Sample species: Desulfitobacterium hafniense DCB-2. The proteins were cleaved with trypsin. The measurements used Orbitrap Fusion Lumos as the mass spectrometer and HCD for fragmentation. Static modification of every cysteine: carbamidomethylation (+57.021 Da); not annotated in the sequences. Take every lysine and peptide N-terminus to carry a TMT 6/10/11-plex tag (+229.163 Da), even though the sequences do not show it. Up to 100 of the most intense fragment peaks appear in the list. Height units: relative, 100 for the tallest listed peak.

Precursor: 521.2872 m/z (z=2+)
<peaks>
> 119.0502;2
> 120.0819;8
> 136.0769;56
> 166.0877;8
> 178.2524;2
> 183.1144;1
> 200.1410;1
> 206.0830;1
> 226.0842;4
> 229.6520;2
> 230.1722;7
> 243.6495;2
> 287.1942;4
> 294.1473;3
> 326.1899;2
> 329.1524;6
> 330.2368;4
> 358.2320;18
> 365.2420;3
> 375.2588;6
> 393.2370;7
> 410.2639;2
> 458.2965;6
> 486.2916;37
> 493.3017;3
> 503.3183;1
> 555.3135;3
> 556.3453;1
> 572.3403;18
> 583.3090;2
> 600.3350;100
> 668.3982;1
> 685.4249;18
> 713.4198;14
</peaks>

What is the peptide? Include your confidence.
GAQNIYF
Conf.: secure, 99%
Next best: none in contention

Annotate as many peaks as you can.
120.0819: immonium F | 136.0769: immonium Y | 166.0877: y1+ | 230.1722: cleaved tag | 287.1942: b1+ | 329.1524: y2+ | 330.2368: a2+ | 358.2320: b2+ | 458.2965: a3+ | 486.2916: b3+ | 572.3403: a4+ | 583.3090: b4-NH3+ | 600.3350: b4+ | 685.4249: a5+ | 713.4198: b5+

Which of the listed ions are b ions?
b1, b2, b3, b4 and b5.

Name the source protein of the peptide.
Putative cell wall binding repeat 2-containing protein (Dhaf_4483, B8FWI6), residues 1063 to 1069.

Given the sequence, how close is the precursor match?
Calc. m/z 521.2820, error +10.0 ppm.

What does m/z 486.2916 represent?
For m/z 486.2916, the assignment is b3+: the first 3 residues (GAQ), charge 1+.